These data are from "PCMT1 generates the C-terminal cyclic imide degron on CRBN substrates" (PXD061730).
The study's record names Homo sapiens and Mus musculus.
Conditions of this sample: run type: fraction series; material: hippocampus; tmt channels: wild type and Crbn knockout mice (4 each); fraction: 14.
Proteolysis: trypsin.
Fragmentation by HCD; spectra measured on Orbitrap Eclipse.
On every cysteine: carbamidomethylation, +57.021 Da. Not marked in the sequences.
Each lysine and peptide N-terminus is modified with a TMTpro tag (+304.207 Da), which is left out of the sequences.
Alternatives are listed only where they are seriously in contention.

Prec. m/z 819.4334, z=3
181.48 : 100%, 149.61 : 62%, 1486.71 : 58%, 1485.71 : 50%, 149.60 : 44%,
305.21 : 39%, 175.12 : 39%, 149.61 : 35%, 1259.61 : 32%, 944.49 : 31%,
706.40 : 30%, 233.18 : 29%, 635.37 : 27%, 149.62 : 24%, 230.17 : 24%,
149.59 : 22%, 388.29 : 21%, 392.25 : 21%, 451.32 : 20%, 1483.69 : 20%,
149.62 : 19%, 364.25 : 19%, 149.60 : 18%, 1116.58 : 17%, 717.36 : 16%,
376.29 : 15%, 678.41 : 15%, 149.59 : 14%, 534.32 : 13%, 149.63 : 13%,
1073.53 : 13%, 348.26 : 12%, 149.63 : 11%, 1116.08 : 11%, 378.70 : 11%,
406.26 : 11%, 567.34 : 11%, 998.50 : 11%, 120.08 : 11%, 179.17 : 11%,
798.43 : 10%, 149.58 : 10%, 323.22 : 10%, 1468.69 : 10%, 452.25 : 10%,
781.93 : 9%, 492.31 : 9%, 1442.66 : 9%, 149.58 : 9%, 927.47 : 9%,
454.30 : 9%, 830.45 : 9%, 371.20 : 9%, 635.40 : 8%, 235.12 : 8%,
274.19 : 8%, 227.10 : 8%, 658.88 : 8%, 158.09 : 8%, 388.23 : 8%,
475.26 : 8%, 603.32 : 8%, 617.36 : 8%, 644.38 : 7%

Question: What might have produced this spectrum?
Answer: SM[Oxidation]KPEWENLNQSNVR
Confidence: 99%

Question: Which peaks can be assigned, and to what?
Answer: y1-NH3 158.09; y1 175.12; y2 274.19; cleaved tag 305.21; a1 364.25; y3-NH3 371.20; y3 388.23; b1 392.25; y4 475.26; y5 603.32; y6 717.36; y7 830.45; y8-NH3 927.47; y8 944.49; y9 1073.53; y10 1259.61; y12-NH3 1468.69; y12 1485.71; y12 isotope 1486.71

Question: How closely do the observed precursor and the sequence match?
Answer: The calculated m/z is 819.4331, so the error is +0.4 ppm.

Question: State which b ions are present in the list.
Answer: b1.